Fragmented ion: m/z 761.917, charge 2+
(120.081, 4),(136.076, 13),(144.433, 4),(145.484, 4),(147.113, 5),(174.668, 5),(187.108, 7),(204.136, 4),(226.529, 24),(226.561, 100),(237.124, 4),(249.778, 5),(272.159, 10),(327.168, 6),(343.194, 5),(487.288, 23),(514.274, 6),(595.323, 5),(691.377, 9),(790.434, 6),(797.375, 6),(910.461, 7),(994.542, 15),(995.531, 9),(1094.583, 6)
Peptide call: TGIASVGFVGFPSVGK
ID confidence: confident, 99%
Mods: none; Molecular formula: C71H111N17O20; Monoisotopic mass: 1521.8191 Da; Explained intensity: 30%; Cleavages seen: 8 of 15; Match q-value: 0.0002; Observed mass: 1521.819 Da; Order not fixed by the main ion series: T1-I3, S5-V6, G7-F8, G10-F11, P12-V14
Fragment annotation:
y1	147.113
y2	204.136
y5	487.288
y7	691.377
y8	790.434
y10	994.542
b3	272.159
b4	343.194
y2-NH3	187.108
immonium F	120.081

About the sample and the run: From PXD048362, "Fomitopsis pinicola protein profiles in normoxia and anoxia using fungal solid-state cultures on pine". Sample origin: Fomitopsis pinicola. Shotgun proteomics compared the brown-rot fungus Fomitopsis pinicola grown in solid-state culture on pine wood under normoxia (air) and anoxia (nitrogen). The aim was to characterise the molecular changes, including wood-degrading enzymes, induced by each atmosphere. Protease used: trypsin. The peptides were measured on Orbitrap Exploris 480.